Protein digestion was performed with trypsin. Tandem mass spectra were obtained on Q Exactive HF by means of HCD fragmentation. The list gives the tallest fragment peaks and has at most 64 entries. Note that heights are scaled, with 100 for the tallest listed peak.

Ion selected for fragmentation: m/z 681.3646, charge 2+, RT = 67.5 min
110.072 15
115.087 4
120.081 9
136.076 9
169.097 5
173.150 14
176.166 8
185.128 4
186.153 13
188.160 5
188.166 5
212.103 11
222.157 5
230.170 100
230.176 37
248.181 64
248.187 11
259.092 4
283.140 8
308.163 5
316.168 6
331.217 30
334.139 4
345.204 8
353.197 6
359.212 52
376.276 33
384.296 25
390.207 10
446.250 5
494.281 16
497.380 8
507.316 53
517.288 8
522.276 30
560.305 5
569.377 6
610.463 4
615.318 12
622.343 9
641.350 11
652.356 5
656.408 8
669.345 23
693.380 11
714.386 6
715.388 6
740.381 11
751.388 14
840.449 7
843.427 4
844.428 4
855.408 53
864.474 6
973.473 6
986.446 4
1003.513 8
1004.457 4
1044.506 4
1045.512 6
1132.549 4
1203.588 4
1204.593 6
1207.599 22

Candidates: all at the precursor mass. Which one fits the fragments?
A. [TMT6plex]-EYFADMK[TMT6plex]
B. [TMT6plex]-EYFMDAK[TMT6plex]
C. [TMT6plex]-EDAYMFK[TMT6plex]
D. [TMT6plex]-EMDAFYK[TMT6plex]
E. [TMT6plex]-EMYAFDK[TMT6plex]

A, [TMT6plex]-EYFADMK[TMT6plex].

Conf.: 0.99
Interpreted peaks: 376.276 y1, 507.316 y2, 622.343 y3, 693.380 y4, 840.449 y5, 1003.513 y6, 359.212 b1, 522.276 b2, 669.345 b3, 740.381 b4, 855.408 b5, 986.446 b6, 331.217 a1, 494.281 a2, 641.350 a3, 334.139 int. FAD, 120.081 imm F, 136.076 imm Y, 230.170 intact tag